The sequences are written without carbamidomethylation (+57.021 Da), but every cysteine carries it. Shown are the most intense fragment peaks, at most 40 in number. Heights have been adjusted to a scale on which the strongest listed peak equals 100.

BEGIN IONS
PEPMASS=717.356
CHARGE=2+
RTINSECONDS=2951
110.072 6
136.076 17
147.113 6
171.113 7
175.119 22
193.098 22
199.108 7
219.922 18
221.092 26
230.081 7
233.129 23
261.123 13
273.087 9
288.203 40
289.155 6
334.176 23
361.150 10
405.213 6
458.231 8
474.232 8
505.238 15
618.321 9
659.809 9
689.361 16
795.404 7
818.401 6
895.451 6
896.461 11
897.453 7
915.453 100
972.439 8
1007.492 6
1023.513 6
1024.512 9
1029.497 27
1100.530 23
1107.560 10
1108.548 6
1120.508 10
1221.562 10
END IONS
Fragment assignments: 175.12 (y_1 +R), 505.24 (y_4 +SQD), 618.32 (y_5 +I), 689.36 (y_6 +A), 818.40 (y_7 +E), 915.45 (y_8 +P), 458.23 (y_8²⁺), 1029.50 (y_9 +N), 1100.53 (y_10 +A), 221.09 (b_2 +GY), 334.18 (b_3 +L), 405.21 (b_4 +A), 193.10 (a_2), 136.08 (imm Y)
Peptide: GYLANPEAISQDR
Probability: 0.99
Could also be: -
Theoretical neutral mass: 1432.6947 Da; Backbone bonds with an ion: 9 of 12; From protein: Large ribosomal subunit protein uL15m (mRpL15, Q8T9L3); Order taken from the database: G1-Y2, S10-D12

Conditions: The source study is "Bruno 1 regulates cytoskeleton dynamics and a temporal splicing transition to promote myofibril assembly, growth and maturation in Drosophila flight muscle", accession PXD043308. Species: Drosophila melanogaster. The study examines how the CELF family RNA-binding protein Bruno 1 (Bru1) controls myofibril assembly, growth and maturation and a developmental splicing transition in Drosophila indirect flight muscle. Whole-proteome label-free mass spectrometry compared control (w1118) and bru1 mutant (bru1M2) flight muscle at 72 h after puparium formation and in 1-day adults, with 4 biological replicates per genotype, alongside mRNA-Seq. Sample conditions: material: flight muscle. Cleaved with trypsin. Spectra were acquired by HCD fragmentation; the instrument was Q Exactive HF.